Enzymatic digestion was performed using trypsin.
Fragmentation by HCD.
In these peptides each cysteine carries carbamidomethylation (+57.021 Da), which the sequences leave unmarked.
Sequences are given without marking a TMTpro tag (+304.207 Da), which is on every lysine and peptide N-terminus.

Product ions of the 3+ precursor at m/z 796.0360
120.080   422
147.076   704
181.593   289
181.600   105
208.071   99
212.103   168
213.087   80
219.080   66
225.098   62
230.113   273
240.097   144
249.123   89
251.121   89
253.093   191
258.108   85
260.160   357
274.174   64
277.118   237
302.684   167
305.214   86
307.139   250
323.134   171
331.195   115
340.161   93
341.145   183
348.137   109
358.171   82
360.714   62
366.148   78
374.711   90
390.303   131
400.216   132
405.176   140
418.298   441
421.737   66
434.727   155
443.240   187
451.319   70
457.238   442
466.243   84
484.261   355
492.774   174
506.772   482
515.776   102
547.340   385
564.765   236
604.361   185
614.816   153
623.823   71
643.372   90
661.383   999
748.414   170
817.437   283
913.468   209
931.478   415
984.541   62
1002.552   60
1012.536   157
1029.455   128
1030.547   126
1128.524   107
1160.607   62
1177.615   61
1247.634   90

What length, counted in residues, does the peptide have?
Residue count: 18.

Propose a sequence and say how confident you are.
IEGGSS(+79.97)NVFSMFEQTQIQ
Confidence: confident

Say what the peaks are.
b4: 661.383
y1: 147.076
b1: 418.298
immonium F: 120.080
b7-H3PO4: 931.478
b2: 547.340
y2: 260.160
b6-H3PO4: 817.437
internal QT: 230.113
internal FE: 277.118
b3: 604.361
b5: 748.414
internal QT-H2O: 212.103
internal EQ-H2O: 240.097
internal FEQ: 405.176
a1: 390.303
b7: 1029.455
b8-H3PO4: 1030.547
internal FSM-H2O: 348.137
b8: 1128.524
internal QTQ-H2O: 340.161
b4-H2O: 643.372
internal FE-CO: 249.123
cleaved tag: 305.214
internal EQ: 258.108
internal QTQ: 358.171
internal FSM: 366.148
internal SM: 219.080
b9-H3PO4: 1177.615

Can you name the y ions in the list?
y1 and y2.

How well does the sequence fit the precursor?
The calculated m/z equals 796.0368; accordingly, the error equals -0.9 ppm.